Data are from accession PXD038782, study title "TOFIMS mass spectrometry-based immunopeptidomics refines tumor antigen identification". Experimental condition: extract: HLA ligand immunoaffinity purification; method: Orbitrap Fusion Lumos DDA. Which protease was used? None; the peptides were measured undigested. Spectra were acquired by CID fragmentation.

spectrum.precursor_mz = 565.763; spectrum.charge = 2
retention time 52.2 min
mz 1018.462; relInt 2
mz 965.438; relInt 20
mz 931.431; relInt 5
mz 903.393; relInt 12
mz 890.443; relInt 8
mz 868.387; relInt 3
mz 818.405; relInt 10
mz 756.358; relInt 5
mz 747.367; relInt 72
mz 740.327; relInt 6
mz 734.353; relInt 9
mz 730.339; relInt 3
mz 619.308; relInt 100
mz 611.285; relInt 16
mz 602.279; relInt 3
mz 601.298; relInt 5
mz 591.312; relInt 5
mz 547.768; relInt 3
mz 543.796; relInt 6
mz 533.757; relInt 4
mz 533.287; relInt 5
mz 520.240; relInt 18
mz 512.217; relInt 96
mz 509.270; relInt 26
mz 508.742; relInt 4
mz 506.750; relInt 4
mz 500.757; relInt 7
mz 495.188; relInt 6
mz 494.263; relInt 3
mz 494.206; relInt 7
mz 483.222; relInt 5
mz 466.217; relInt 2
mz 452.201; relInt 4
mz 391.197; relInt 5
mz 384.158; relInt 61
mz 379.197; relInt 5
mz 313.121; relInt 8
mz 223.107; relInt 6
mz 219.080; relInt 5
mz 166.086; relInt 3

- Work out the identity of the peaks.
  {"166.086": "y(1) +F", "313.121": "y(2) +M[Oxidation]", "384.158": "y(3) +A", "512.217": "y(4) +Q", "611.285": "y(5) +V", "740.327": "y(6) +E", "868.387": "y(7) +Q", "391.197": "b(3) +VYQ", "520.240": "b(4) +E", "619.308": "b(5) +V", "747.367": "b(6) +Q", "818.405": "b(7) +A", "965.438": "b(8) +M[Oxidation]", "494.206": "y(4)-18", "495.188": "y(4)-17", "601.298": "b(5)-18", "602.279": "b(5)-17", "730.339": "b(6)-17", "591.312": "a(5)", "219.080": "internal AM[Oxidation]"}

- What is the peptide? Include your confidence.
  VYQEVQAM[Oxidation]F (0.99)

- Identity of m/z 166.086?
  m/z 166.086 is identified as y(1), representing the last residue (F), charge 1+.